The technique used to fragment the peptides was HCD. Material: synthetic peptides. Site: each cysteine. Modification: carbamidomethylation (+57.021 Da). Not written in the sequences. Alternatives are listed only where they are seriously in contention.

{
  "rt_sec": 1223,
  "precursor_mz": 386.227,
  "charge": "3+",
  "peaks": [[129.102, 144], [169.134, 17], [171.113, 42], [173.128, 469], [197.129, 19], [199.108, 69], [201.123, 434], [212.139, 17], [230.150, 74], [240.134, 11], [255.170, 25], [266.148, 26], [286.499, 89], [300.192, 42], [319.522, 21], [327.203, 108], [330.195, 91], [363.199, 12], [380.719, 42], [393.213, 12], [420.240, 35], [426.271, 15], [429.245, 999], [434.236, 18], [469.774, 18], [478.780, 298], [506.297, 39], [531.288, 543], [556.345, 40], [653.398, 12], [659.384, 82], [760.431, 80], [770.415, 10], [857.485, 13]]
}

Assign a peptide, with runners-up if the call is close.
* SLVPTKPATSR | 99%

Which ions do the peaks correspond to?
  363.20 y3
  434.24 y4
  531.29 y5
  266.15 y5++
  659.38 y6
  330.20 y6++
  760.43 y7
  380.72 y7++
  857.49 y8
  429.25 y8++
  286.50 y8+++
  478.78 y9++
  319.52 y9+++
  201.12 b2
  300.19 b3
  420.24 y8-H2O++
  469.77 y9-H2O++
  173.13 a2
  169.13 internal VP-CO
  171.11 internal PT-CO
  197.13 internal VP
  199.11 internal PT
  212.14 internal TK-H2O
  230.15 internal TK
  327.20 internal PTK
  426.27 internal VPTK
Apparently also in the isolation window: PPPTLPPSKPK [z=3] - b4 393.21, b5 506.30, y5 556.35, y6 653.40